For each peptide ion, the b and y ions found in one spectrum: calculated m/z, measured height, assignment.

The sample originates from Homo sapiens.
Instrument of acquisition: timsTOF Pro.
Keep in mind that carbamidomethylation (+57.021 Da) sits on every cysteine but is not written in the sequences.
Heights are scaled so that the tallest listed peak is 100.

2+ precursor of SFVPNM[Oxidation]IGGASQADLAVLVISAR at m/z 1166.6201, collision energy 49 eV
• 235.108  73 <b2>
• 333.188  38 <y3>
• 334.176  26 <b3>
• 431.229  72 <b4>
• 446.272  68 <y4>
• 545.272  22 <b5>
• 545.341  100 <y5>
• 658.425  62 <y6>
• 692.307  42 <b6>
• 757.493  33 <y7>
• 805.391  45 <b7>
• 828.530  36 <y8>
• 862.413  7 <b8>
• 919.434  45 <b9>
• 941.614  50 <y9>
• 990.471  10 <b10>
• 1056.641  20 <y10>
• 1077.503  31 <b11>
• 1127.678  35 <y11>
• 1205.562  42 <b12>
• 1255.737  14 <y12>
• 1276.599  31 <b13>
• 1342.769  20 <y13>
• 1391.626  10 <b14>
• 1413.806  22 <y14>
• 1504.710  26 <b15>
• 1527.849  8 <y16>
• 1575.747  37 <b16>
• 1674.816  35 <b17>

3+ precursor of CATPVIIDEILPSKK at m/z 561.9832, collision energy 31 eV
• 232.075  7 <b2>
• 275.208  19 <y2>
• 286.692  22 <y5(2+)>
• 333.123  27 <b3>
• 362.240  13 <y3>
• 407.755  26 <y7(2+)>
• 430.175  25 <b4>
• 459.293  100 <y4>
• 465.269  15 <y8(2+)>
• 521.811  17 <y9(2+)>
• 529.244  30 <b5>
• 572.377  58 <y5>
• 578.353  10 <y10(2+)>
• 642.328  97 <b6>
• 676.413  14 <y12(2+)>
• 685.461  19 <y6>
• 755.412  17 <b7>
• 814.503  18 <y7>
• 870.439  3 <b8>
• 929.530  14 <y8>
• 999.482  14 <b9>
• 1042.614  12 <y9>
• 1155.698  16 <y10>
• 1254.767  21 <y11>

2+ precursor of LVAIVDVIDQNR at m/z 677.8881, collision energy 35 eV
• 213.160  32 <b2>
• 284.197  51 <b3>
• 289.162  34 <y2>
• 397.281  40 <b4>
• 417.220  31 <y3>
• 496.349  19 <b5>
• 532.247  66 <y4>
• 611.376  9 <b6>
• 645.331  44 <y5>
• 710.445  10 <b7>
• 744.400  55 <y6>
• 859.427  68 <y7>
• 958.495  100 <y8>
• 1071.579  16 <y9>
• 1142.616  24 <y10>
• 1241.685  16 <y11>

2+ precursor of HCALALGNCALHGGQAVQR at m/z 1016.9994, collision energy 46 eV
• 298.097  70 <b2>
• 303.178  60 <y2>
• 369.134  61 <b3>
• 473.283  100 <y4>
• 482.218  100 <b4>
• 553.255  64 <b5>
• 658.363  64 <y6>
• 666.339  36 <b6>
• 715.385  67 <y7>
• 723.361  52 <b7>
• 837.404  58 <b8>
• 852.443  66 <y8>
• 965.528  11 <y9>
• 1068.471  68 <b10>
• 1181.555  30 <b11>
• 1367.660  26 <y13>
• 1480.744  11 <y14>
• 1551.781  34 <y15>

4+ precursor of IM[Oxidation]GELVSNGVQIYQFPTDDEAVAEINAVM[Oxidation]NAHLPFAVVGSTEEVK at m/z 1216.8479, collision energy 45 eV
• 447.191  47 <b4>
• 560.275  47 <b5>
• 659.343  31 <b6>
• 746.375  100 <b7>
• 749.368  57 <y7>
• 756.906  37 <y14(2+)>
• 848.436  29 <y8>
• 849.446  70 <y16(2+)>
• 860.418  55 <b8>
• 917.440  12 <b9>
• 922.964  52 <y17(2+)>
• 1016.508  48 <b10>
• 1018.542  26 <y10>
• 1065.038  33 <y20(2+)>
• 1121.580  60 <y21(2+)>
• 1144.567  57 <b11>
• 1186.102  58 <y22(2+)>
• 1221.620  72 <y23(2+)>
• 1257.651  47 <b12>
• 1271.155  62 <y24(2+)>
• 1306.673  44 <y25(2+)>
• 1512.806  66 <y14>
• 1548.773  45 <b14>
• 1585.271  59 <y30(2+)>
• 1658.806  78 <y31(2+)>
• 1695.841  12 <b15>

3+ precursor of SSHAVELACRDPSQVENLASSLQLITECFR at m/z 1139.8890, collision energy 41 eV
• 322.187  57 <y2>
• 383.167  40 <b4>
• 413.200  34 <y6(2+)>
• 482.218  69 <y3>
• 482.236  60 <b5>
• 556.269  75 <b10(2+)>
• 611.261  59 <y4>
• 611.278  57 <b6>
• 613.783  68 <b11(2+)>
• 662.309  87 <b12(2+)>
• 705.825  96 <b13(2+)>
• 712.308  75 <y5>
• 724.362  36 <b7>
• 769.854  68 <b14(2+)>
• 795.400  9 <b8>
• 819.389  83 <b15(2+)>
• 825.392  44 <y6>
• 883.910  24 <b16(2+)>
• 938.476  100 <y7>
• 940.483  52 <y16(2+)>
• 940.931  51 <b17(2+)>
• 997.473  33 <b18(2+)>
• 1032.992  69 <b19(2+)>
• 1066.535  57 <y8>
• 1076.508  42 <b20(2+)>
• 1096.554  60 <y19(2+)>
• 1111.531  46 <b10>
• 1120.024  41 <b21(2+)>
• 1154.068  44 <y20(2+)>
• 1176.566  64 <b22(2+)>
• 1179.619  9 <y9>
• 1226.558  11 <b11>
• 1240.595  24 <b23(2+)>
• 1266.651  42 <y10>
• 1297.137  24 <b24(2+)>
• 1312.134  34 <y22(2+)>
• 1347.652  25 <y23(2+)>
• 1353.679  86 <b25(2+)>
• 1353.683  69 <y11>
• 1424.720  20 <y12>
• 1468.725  54 <b27(2+)>

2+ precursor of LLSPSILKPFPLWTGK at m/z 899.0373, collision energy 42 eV
• 204.134  62 <y2>
• 227.175  50 <b2>
• 305.182  72 <y3>
• 314.207  68 <b3>
• 411.260  60 <b4>
• 491.261  97 <y4>
• 498.292  78 <b5>
• 604.345  39 <y5>
• 611.376  100 <b6>
• 701.398  97 <y6>
• 724.460  51 <b7>
• 852.555  66 <b8>
• 945.519  84 <y8>
• 949.608  80 <b9>
• 1073.614  49 <y9>
• 1096.677  44 <b10>
• 1186.698  40 <y10>
• 1299.782  32 <y11>
• 1306.813  46 <b12>
• 1386.814  38 <y12>
• 1483.867  44 <y13>
• 1570.899  31 <y14>
• 1593.940  36 <b14>

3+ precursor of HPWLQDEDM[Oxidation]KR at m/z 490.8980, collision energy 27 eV
• 235.119  94 <b2>
• 283.142  46 <y4(2+)>
• 303.214  85 <y2>
• 331.674  41 <b5(2+)>
• 421.198  73 <b3>
• 450.249  56 <y3>
• 525.748  57 <y8(2+)>
• 534.282  100 <b4>
• 565.276  57 <y4>
• 618.788  50 <y9(2+)>
• 662.341  53 <b5>
• 667.314  43 <y10(2+)>
• 694.319  38 <y5>
• 777.368  30 <b6>
• 809.346  30 <y6>
• 937.404  27 <y7>
• 1050.488  29 <y8>

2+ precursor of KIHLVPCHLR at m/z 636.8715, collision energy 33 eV
• 242.186  8 <b2>
• 288.203  15 <y2>
• 379.245  11 <b3>
• 425.262  6 <y3>
• 492.329  15 <b4>
• 585.293  9 <y4>
• 591.398  25 <b5>
• 682.345  100 <y5>
• 688.450  4 <b6>
• 781.414  47 <y6>
• 848.481  4 <b7>
• 894.498  33 <y7>
• 985.540  3 <b8>
• 1031.557  15 <y8>
• 1098.624  3 <b9>
• 1144.641  5 <y9>

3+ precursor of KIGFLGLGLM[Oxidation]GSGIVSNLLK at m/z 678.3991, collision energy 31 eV
• 242.186  35 <b2>
• 260.197  46 <y2>
• 337.216  38 <y6(2+)>
• 446.276  48 <b4>
• 465.785  54 <y9(2+)>
• 487.324  46 <y4>
• 523.807  84 <b10(2+)>
• 559.360  35 <b5>
• 567.813  56 <y11(2+)>
• 574.356  100 <y5>
• 595.834  46 <b12(2+)>
• 616.382  39 <b6>
• 624.344  44 <b13(2+)>
• 624.355  26 <y12(2+)>
• 673.424  82 <y6>
• 729.466  91 <b7>
• 730.421  27 <b15(2+)>
• 786.487  65 <b8>
• 786.508  19 <y7>
• 794.461  43 <y16(2+)>
• 843.530  84 <y8>
• 887.500  54 <b18(2+)>
• 899.571  51 <b9>
• 930.562  41 <y9>
• 987.583  35 <y10>
• 1046.607  54 <b10>
• 1134.619  41 <y11>
• 1190.660  36 <b12>
• 1247.703  35 <y12>
• 1360.766  40 <b14>